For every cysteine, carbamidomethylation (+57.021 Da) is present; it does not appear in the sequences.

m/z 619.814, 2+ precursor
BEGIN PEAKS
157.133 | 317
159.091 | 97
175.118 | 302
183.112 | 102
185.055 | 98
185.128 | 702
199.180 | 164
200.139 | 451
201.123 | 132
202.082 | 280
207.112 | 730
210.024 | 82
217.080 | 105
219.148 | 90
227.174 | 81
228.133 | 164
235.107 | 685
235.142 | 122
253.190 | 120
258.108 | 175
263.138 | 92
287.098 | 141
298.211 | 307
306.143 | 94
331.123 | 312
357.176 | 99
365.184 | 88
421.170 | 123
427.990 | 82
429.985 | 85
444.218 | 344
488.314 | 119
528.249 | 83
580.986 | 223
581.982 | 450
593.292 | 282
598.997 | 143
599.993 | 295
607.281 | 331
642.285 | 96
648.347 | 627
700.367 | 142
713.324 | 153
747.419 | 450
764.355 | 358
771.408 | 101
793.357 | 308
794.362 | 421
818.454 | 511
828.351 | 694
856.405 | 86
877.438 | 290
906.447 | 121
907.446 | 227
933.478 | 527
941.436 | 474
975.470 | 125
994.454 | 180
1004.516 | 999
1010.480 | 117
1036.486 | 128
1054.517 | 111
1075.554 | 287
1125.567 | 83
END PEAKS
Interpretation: YAADAVCTVLR
Estimated probability: 99%
Modified residues: only the fixed ones; Chemical formula: C53H87N15O17S; Bond coverage: 8 of 10; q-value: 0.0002; Order not fixed by the main ion series: T8-L10
Fragment matches:
1004.516,y9
207.112,a2
235.107,b2
648.347,y5
933.478,y8
818.454,y7
747.419,y6
175.118,y1
1075.554,y10
258.108,internal AAD
421.170,b4
488.314,y4
357.176,internal ADAV
306.143,b3

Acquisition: In terms of species, the sample is from Nicotiana benthamiana. Sample details: material: leaf; treatment: biotin labelling; time: 2 h; extract: streptavidin enrichment of biotinylated proteins. Protein cleavage by trypsin. Fragmentation: HCD; instrument: Q Exactive.